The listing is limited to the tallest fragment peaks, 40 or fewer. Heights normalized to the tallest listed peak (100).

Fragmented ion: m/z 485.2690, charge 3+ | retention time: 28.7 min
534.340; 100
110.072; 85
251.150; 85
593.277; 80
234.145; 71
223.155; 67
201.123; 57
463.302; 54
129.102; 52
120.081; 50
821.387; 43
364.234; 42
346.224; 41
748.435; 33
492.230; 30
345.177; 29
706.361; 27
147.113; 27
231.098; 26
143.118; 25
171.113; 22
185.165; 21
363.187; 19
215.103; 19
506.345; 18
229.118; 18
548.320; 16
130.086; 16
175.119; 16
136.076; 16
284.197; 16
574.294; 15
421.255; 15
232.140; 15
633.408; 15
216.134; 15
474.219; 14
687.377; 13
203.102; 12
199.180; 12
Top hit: HILVAVDLTEESK, 99%
Calculated monoisotopic mass: 1452.7824 Da; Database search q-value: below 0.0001; From protein: Universal stress protein (uspA, B6EGR5); Taxon: Aliivibrio salmonicida; Observed mass: 1452.785 Da; Residues whose order the peaks leave open: H1-I2
Fragment assignments: 110.072 [imm(H)] | 129.102 [y1-H2O+] | 130.086 [y1-NH3+] | 143.118 [VA-CO internal] | 147.113 [y1+] | 171.113 [VA internal] | 201.123 [DL-CO internal] | 203.102 [TE-CO internal] | 215.103 [VD internal] | 216.134 [y2-H2O+] | 223.155 [a2+] | 229.118 [DL internal] | 231.098 [TE internal] | 234.145 [y2+] | 251.150 [b2+] | 284.197 [LVA internal] | 345.177 [y3-H2O+] | 346.224 [b3-H2O+] | 363.187 [y3+] | 364.234 [b3+] | 463.302 [b4+] | 474.219 [y4-H2O+] | 492.230 [y4+] | 506.345 [a5+] | 534.340 [b5+] | 593.277 [y5+] | 633.408 [b6+] | 706.361 [y6+] | 748.435 [b7+] | 821.387 [y7+]

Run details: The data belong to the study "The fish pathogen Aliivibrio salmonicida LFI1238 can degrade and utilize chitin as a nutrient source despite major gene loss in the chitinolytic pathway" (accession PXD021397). The sample was obtained from Aliivibrio salmonicida LFI1238. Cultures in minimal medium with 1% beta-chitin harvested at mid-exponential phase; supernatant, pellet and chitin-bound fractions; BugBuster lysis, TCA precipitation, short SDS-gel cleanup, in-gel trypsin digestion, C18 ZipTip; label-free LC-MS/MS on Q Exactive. Conditions of this sample: strain: LFI1238; medium: minimal medium with 1% beta-chitin as sole carbon source; time: mid-exponential phase. The digest was prepared with trypsin. The instrument was Q Exactive, and the fragmentation method was HCD.